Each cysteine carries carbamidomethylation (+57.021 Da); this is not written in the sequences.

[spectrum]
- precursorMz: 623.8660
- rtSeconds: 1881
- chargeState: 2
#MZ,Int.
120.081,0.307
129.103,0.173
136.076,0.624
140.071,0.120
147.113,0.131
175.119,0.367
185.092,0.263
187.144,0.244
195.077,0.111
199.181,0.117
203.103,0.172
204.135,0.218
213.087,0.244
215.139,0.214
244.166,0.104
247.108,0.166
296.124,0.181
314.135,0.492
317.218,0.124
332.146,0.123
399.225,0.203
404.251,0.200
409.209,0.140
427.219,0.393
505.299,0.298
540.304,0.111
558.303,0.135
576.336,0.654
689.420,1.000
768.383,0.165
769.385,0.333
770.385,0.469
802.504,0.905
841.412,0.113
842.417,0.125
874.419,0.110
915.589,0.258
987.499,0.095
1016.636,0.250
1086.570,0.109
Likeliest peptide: ETTLLLATSLGK
Match confidence: confident
Calculated monoisotopic mass: 1245.7180 Da
Bond coverage: 10 of 11
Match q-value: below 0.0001
From protein: Meiosis regulator and mRNA stability factor 1 (MARF1, Q9Y4F3)
Location: 319-330
Organism: Homo sapiens
Order not fixed by the main ion series: E1-T2
Peak identities: y(7) = 689.420, y(8) = 802.504, y(6) = 576.336, b(3)-H2O = 314.135, b(4)-H2O = 427.219, y(5) = 505.299, y(9) = 915.589, y(10) = 1016.636, internal-TL-CO = 187.144, b(2)-H2O = 213.087, y(2) = 204.135, internal-TL = 215.139, y(4) = 404.251, y(1)-H2O = 129.103, a(2) = 203.103, y(1) = 147.113, y(3) = 317.218, b(3) = 332.146, b(5)-H2O = 540.304

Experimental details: The sample was sourced from Homo sapiens. The protease used was trypsin. Instrument: Orbitrap Exploris 480; fragmentation: HCD.